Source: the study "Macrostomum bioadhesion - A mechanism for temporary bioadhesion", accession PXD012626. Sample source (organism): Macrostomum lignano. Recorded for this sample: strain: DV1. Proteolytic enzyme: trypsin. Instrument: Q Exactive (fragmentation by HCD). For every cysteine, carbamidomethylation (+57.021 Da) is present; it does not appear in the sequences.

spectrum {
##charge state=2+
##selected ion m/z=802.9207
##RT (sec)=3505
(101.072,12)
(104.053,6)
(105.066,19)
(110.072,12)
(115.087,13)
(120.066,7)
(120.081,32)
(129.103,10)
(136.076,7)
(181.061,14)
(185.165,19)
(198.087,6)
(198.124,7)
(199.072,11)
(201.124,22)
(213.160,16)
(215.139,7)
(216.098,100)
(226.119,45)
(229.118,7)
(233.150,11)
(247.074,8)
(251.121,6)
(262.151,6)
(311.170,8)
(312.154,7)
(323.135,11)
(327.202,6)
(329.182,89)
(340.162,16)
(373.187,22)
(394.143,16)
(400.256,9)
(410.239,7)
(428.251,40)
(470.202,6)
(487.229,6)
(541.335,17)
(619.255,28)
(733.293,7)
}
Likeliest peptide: SQLVIVNPQFMDLT
Match probability: 0.90
Precursor error: -0.7 ppm; Matched intensity: 84%; Observed mass: 1603.827 Da; Specificity: one end was not made by the enzyme
Peak assignments: 101.072 -> imm(Q), 104.053 -> imm(M), 120.066 -> y1, 120.081 -> imm(F), 185.165 -> int(LV-CO), 198.087 -> b2-H2O, 198.124 -> int(PQ-CO), 199.072 -> b2-NH3, 201.124 -> int(DL-CO), 213.160 -> int(LV), 215.139 -> y2-H2O, 216.098 -> b2, 226.119 -> int(PQ), 229.118 -> int(DL), 233.150 -> y2, 247.074 -> int(MD), 311.170 -> b3-H2O, 312.154 -> b3-NH3, 327.202 -> int(IVN), 329.182 -> b3, 340.162 -> int(NPQ), 373.187 -> int(PQF), 394.143 -> int(FMD), 400.256 -> a4, 410.239 -> b4-H2O, 428.251 -> b4, 487.229 -> int(NPQF), 541.335 -> b5, 619.255 -> int(PQFMD)